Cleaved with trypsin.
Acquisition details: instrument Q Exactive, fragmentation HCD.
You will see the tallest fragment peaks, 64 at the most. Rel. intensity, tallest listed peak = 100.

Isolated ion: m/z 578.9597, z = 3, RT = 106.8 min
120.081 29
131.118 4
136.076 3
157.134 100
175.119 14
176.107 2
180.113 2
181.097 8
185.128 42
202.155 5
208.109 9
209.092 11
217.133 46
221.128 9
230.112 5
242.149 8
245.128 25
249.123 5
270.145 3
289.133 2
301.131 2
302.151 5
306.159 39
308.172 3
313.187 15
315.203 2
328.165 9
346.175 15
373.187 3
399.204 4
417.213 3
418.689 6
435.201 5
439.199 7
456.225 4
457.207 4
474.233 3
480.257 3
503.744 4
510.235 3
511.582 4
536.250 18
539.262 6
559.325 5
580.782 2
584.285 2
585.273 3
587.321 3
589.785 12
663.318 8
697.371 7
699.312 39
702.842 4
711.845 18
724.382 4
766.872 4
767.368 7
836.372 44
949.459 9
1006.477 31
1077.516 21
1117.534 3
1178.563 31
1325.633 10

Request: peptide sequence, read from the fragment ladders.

Precursor neutral mass is 1733.857 Da (m/z 578.9597, charge state 3+).

Start at 19.018 (water plus a proton) and follow the y series from the C-terminus:
y1 175.119: +156.101 = R
y2 306.159: +131.040 = M
y3 435.201: +129.042 = E
y4 536.250: +101.049 = T
y5 699.312: +163.062 = Y
y6 836.372: +137.060 = H
y7 949.459: +113.087 = L/I
y8 1006.477: +57.018 = G
y9 1077.516: +71.039 = A
y10 1178.563: +101.047 = T
y11 1325.633: +147.070 = F
Intact peptide (MH+) less the final y ion: 409.23 = a stretch that the mass alone does not identify

From a start of one proton (1.007), the b ions read from the N-terminal end:
b2 185.128: +184.121 = tentatively A + L/I, order unknown
b3 313.187: +128.059 = Q

Joining the ladders at b 313.187 and y 1325.633: 97.05 = P

The steps fix [gap 184.121]QPFTAGLHYTEMR, where a mass stands for residues that they leave open. L stands for leucine or isoleucine, which have the same mass.

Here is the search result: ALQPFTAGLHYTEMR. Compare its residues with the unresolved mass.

184.121 = AL (calculated 184.121)
Total: 1733.856 Da calculated, 1733.857 Da from the precursor.

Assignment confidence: 0.99
Marked peaks:
| m/z | ion |
|---|---|
| 120.08 | F immonium |
| 136.08 | Y immonium |
| 157.13 | a2 |
| 175.12 | y1 |
| 185.13 | b2 |
| 217.13 | internal PF-CO |
| 221.13 | internal FT-CO |
| 230.11 | internal TAG |
| 242.15 | internal LQ |
| 245.13 | internal PF |
| 249.12 | internal FT |
| 289.13 | y2-NH3 |
| 301.13 | internal HY |
| 306.16 | y2 |
| 308.17 | internal GLH |
| 313.19 | b3 |
| 328.17 | internal PFT-H2O |
| 346.18 | internal PFT |
| 373.19 | internal QPF |
| 417.21 | internal PFTA |
| 418.69 | y6^2 |
| 435.20 | y3 |
| 474.23 | internal QPFT |
| 503.74 | y8^2 |
| 536.25 | y4 |
| 539.26 | y9^2 |
| 580.78 | y10-H2O^2 |
| 587.32 | internal PFTAGL |
| 589.79 | y10^2 |
| 663.32 | y11^2 |
| 699.31 | y5 |
| 702.84 | y12-H2O^2 |
| 711.85 | y12^2 |
| 766.87 | y13-H2O^2 |
| 767.37 | y13-NH3^2 |
| 836.37 | y6 |
| 949.46 | y7 |
| 1006.48 | y8 |
| 1077.52 | y9 |
| 1178.56 | y10 |
| 1325.63 | y11 |